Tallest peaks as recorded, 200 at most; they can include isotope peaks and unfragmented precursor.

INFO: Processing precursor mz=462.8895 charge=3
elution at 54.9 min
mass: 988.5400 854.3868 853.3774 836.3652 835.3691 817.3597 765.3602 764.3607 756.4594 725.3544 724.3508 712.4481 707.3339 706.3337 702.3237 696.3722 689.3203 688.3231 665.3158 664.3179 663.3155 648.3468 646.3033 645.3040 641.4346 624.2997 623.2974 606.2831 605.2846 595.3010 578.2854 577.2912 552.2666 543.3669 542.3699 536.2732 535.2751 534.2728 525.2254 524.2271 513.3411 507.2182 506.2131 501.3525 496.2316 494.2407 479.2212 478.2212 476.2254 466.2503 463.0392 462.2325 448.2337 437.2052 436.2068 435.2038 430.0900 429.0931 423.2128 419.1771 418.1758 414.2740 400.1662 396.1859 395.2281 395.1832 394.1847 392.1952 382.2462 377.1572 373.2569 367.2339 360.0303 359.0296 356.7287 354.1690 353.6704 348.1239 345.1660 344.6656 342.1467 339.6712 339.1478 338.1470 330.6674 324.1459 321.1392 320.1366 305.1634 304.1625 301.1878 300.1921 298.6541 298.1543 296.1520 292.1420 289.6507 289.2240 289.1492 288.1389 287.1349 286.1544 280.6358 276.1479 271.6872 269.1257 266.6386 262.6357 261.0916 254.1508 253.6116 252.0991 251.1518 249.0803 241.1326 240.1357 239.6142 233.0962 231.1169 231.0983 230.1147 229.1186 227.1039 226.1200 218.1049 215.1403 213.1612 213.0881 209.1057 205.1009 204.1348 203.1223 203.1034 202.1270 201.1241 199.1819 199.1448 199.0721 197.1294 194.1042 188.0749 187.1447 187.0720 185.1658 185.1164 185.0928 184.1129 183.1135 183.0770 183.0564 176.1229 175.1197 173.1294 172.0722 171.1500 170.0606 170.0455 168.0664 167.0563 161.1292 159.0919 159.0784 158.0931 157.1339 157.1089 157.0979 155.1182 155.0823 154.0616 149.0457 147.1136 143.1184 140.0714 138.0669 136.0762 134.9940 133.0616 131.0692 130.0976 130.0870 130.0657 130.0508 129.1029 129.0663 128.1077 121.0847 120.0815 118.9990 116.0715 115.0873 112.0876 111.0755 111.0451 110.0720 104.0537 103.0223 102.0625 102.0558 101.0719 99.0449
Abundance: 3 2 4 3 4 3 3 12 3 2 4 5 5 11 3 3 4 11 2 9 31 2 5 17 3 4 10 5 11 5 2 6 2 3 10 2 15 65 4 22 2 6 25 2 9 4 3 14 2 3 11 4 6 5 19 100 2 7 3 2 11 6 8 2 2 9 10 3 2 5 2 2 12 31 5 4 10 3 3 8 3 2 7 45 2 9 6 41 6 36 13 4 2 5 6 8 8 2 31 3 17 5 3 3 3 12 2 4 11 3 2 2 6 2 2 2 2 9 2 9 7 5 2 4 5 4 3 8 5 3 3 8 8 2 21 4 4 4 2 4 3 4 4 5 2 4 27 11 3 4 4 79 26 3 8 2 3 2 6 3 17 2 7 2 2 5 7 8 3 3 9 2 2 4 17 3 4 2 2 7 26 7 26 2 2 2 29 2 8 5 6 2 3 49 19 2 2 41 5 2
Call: EAHWVTEVMER
Confidence: confident
Other candidates: nothing close
Elemental formula: C60H91N17O19S; Bonds covered: 8 of 10; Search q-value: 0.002; Source protein: Nitrite oxidoreductase subunit A (narG, Q1PZD8); Residues: 316-326; Organism: Kuenenia stuttgartiensis; Cleavage: one end was not made by the enzyme
Ion assignments: a1 = 102.06, imm. M = 104.05, imm. H = 110.07, imm. H M+1 = 111.08, imm. R-NH3 = 112.09, y1-H2O = 157.11, y1-NH3 = 158.09, imm. W = 159.09, int(VT-CO) = 173.13, y1 = 175.12, y1 M+1 = 176.12, b2-H2O = 183.08, int(VT-H2O) = 183.11, int(VT) = 201.12, int(VT) M+1 = 202.13, int(TE-CO) = 203.10, int(VM-CO) = 203.12, int(AH) = 209.11, int(TE-H2O) = 213.09, y3++ = 218.10, int(EV) = 229.12, int(TE) = 231.10, int(VM) = 231.12, int(ME-CO) = 233.10, b4-H2O++ = 253.61, int(ME) = 261.09, y2-H2O = 286.15, y2-NH3 = 287.13, y2-NH3 M+1 = 288.14, int(HW-CO) = 296.15, y2 = 304.16, y2 M+1 = 305.16, b3-H2O = 320.14, b3-H2O M+1 = 321.14, int(HW) = 324.15, b3 = 338.15, b3 M+1 = 339.15, b6-H2O++ = 353.67, b6-H2O++ M+1 = 354.17, int(AHW) = 395.18, int(AHW) M+1 = 396.19, y3-NH3 = 418.18, y3-NH3 M+1 = 419.18, y7-H2O++ = 423.21, y3 = 435.20, y3 M+1 = 436.21, a4 = 496.23, b4-H2O = 506.21, b4-H2O M+1 = 507.22, b4 = 524.23, b4 M+1 = 525.23, y4 = 534.27, y4 M+1 = 535.28, a5 = 595.30, b5-H2O = 605.28, b5-H2O M+1 = 606.28, b5 = 623.30, b5 M+1 = 624.30, y5-H2O = 645.30, y5-H2O M+1 = 646.30, y5 = 663.32, y5 M+1 = 664.32, y5 M+2 = 665.32, b6-H2O = 706.33, b6-H2O M+1 = 707.33, b6 = 724.35, b6 M+1 = 725.35, y6 = 764.36, y6 M+1 = 765.36, b7-H2O = 835.37, b7-H2O M+1 = 836.37

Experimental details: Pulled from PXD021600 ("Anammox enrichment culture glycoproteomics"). The study covers Candidatus Kuenenia stuttgartensis and Candidatus Brocadia sapporoensis. Experimental condition: material: enrichment culture biomass. The peptides come from proteins digested with trypsin. Instrument used: Q Exactive. Fragmentation used: HCD.